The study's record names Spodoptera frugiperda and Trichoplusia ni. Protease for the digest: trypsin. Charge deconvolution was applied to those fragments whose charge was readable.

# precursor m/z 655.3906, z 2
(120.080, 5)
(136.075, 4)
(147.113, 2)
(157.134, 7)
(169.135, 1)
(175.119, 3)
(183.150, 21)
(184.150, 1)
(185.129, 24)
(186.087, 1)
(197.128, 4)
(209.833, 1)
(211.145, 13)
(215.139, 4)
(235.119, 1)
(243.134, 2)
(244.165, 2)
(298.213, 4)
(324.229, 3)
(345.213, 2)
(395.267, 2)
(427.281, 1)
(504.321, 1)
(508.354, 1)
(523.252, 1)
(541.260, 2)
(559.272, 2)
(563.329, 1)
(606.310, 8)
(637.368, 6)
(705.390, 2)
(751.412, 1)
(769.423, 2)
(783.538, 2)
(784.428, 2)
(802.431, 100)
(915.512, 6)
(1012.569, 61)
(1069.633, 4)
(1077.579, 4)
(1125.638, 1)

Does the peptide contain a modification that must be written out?
The answer is no.

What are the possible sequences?
LALPIPVSSSTPK
Confidence in the match: 99%
Could also be: none

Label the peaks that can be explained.
147.113 y1, 157.134 a2, 169.135 int(PV-CO), 183.150 int(LP-CO), 185.129 b2, 197.128 int(PV), 211.145 int(LP), 244.165 y2, 298.213 b3, 324.229 int(LPI), 345.213 y3, 395.267 b4, 508.354 b5, 559.272 int(PVSSST), 563.329 y11++, 606.310 y6, 784.428 y8-H2O, 802.431 y8, 915.512 y9, 1012.569 y10, 1125.638 y11